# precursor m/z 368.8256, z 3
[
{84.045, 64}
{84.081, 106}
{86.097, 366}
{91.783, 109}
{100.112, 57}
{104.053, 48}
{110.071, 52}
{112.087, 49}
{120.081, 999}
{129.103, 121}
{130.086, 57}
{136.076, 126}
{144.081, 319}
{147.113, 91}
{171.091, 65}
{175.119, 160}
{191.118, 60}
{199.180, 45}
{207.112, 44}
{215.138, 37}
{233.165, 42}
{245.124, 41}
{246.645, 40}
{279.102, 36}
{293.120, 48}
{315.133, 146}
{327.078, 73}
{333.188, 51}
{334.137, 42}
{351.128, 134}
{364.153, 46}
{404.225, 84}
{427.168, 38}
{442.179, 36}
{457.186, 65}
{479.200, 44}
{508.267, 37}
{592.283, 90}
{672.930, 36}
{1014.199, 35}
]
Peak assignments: y1 +R = 175.119, y3 +AS = 333.188, y4 +A = 404.225, y5 2+ +D(ca) = 279.102, y9 2+ = 479.200, b3 +FAD = 334.137, y2-NH3 = 245.124, a2 = 191.118, int LT = 215.138, imm. L/I = 86.097, imm. R-NH3 = 112.087, imm. F = 120.081
Plausible peptides: {"FADLTDAASR and a calcium ion in place of two protons (+37.947 Da), position not fixed by the fragments": "75%"}
Neutral mass: 1103.455 Da

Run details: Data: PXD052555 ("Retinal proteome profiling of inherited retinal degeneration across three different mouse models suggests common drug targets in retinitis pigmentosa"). organism=Mus musculus. Sample conditions: material: retina; genotype: Pde6b rd10 homozygous; health: retinitis pigmentosa model; time: postnatal day 38; setting: dark rearing to postnatal day 28, then cyclic light rearing for 9 days; sex: male. enzyme=trypsin. Mass spectrometer Q Exactive, fragmentation HCD.